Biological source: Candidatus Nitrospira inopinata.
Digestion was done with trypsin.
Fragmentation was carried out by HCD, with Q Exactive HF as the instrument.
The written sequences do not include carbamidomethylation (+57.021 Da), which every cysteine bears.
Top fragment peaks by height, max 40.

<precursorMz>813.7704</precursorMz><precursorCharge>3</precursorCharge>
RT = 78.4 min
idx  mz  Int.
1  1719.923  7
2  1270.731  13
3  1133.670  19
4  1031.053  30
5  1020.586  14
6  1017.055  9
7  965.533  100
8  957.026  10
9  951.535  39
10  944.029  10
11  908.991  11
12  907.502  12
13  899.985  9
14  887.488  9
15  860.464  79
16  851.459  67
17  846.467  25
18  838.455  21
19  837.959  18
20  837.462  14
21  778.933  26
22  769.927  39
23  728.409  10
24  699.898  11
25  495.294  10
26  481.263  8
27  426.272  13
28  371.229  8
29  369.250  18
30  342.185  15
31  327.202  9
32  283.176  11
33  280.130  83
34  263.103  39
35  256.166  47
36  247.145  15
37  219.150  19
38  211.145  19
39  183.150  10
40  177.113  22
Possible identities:
#1 [Carbamyl]-LVLGSVSHALLHQGTYPLMVFN (moderate, 80%)
Marked peaks: 280.130 y2; 256.166 b2; 369.250 b3; 426.272 b4; 907.502 b9; 1020.586 b10; 1133.670 b11; 1270.731 b12; 699.898 b13²⁺; 728.409 b14²⁺; 778.933 b15²⁺; 1719.923 b16; 860.464 b16²⁺; 908.991 b17²⁺; 965.533 b18²⁺; 1031.053 b19²⁺; 263.103 y2-NH3; 495.294 b5-H2O; 769.927 b15-H2O²⁺; 851.459 b16-H2O²⁺; 899.985 b17-H2O²⁺; 957.026 b18-NH3²⁺; 183.150 int. PL-CO; 211.145 int. PL; 219.150 int. VF-CO; 247.145 int. VF; 342.185 int. PLM